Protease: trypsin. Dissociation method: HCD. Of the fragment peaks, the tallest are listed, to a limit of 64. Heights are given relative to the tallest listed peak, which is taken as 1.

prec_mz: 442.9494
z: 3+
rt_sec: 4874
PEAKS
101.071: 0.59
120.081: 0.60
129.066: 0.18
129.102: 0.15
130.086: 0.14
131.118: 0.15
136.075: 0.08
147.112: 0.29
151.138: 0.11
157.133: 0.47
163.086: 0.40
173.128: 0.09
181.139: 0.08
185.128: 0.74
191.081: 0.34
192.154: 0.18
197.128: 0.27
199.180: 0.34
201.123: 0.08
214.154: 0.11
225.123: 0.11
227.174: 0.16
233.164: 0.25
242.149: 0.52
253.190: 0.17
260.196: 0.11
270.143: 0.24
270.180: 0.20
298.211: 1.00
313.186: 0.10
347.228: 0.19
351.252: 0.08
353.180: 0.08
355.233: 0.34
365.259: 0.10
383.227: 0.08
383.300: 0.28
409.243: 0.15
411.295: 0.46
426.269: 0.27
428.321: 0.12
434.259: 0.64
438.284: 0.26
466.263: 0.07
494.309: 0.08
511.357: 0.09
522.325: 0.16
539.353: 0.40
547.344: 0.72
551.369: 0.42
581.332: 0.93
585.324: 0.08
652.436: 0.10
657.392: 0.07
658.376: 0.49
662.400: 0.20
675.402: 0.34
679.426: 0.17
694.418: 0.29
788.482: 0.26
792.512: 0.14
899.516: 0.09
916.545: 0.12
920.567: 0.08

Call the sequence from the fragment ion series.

From precursor m/z 442.9494 and charge 3+, the neutral mass comes to 1325.826 Da.

The y series goes from the C-terminus, and its starting value is water plus a proton (19.018):
y1 147.112: +128.094 = K
y2 260.196: +113.084 = L/I
y3 347.228: +87.032 = S
y4 434.259: +87.031 = S
y5 547.344: +113.085 = L/I
y6 675.402: +128.058 = Q
y7 788.482: +113.080 = L/I
y8 916.545: +128.063 = Q
From the last y ion to the intact peptide (MH+): 410.29 = an unread stretch

Beginning at a proton (1.007), read the b ions from the N-terminus:
b2 185.128: +184.121 = perhaps A + L/I (order unknown)
b3 298.211: +113.083 = L/I
b4 411.295: +113.084 = L/I
b5 539.353: +128.058 = Q
b6 652.436: +113.083 = L/I

So far the sequence reads [184.121 Da]LLQLQLSSLK, with masses in place of the unread parts. L is written for L/I.

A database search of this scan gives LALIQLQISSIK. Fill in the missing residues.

184.121 = LA (calculated 184.121)
Whole peptide: calculated 1325.828 Da, measured 1325.826.

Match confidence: very strong
What each peak is: 147.112: y1; 260.196: y2; 347.228: y3; 434.259: y4; 547.344: y5; 675.402: y6; 788.482: y7; 916.545: y8; 185.128: b2; 298.211: b3; 411.295: b4; 539.353: b5; 652.436: b6; 129.102: y1-H2O; 130.086: y1-NH3; 657.392: y6-H2O; 658.376: y6-NH3; 899.516: y8-NH3; 522.325: b5-NH3; 157.133: a2; 383.300: a4; 511.357: a5; 173.128: int(IS-CO); 199.180: int(LI-CO); 201.123: int(IS); 214.154: int(IQ-CO); 227.174: int(LI); 242.149: int(IQ); 355.233: int(LIQ); 426.269: int(ALIQ); 101.071: immonium Q